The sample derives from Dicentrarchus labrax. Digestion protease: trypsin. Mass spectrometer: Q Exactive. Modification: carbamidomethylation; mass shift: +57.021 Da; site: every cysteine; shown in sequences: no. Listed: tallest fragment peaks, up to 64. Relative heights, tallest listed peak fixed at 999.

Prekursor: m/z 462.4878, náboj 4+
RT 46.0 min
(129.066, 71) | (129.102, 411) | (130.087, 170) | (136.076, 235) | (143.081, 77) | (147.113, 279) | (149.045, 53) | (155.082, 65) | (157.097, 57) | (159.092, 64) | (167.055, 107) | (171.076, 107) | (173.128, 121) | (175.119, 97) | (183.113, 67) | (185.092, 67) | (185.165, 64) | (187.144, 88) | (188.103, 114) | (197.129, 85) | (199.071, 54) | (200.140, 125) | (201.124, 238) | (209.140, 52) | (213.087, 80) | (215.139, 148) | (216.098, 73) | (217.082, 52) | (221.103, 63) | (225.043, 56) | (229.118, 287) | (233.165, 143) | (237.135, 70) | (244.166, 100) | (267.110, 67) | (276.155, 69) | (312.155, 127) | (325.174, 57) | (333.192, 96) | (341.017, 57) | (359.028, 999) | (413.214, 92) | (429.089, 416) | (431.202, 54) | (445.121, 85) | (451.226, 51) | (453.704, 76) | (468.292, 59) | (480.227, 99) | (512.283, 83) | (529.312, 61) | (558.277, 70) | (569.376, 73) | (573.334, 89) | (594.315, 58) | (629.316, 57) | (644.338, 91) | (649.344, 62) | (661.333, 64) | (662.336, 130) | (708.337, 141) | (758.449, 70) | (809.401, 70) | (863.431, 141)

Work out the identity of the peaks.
{"y1-H2O": 129.10, "y1-NH3": 130.09, "y1": 147.11, "a2": 201.12, "b2": 229.12, "y2": 276.16, "y5^2": 325.17, "y3": 413.21, "y4": 512.28, "b5": 558.28, "b6": 629.32, "y5": 649.34, "y7": 863.43}

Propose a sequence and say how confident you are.
VELTDAQNIDVHVHEK (99%)

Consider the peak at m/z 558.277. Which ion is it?
The ion b5 accounts for m/z 558.277: the first 5 residues (VELTD), charge 1+.

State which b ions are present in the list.
b2, b5 and b6.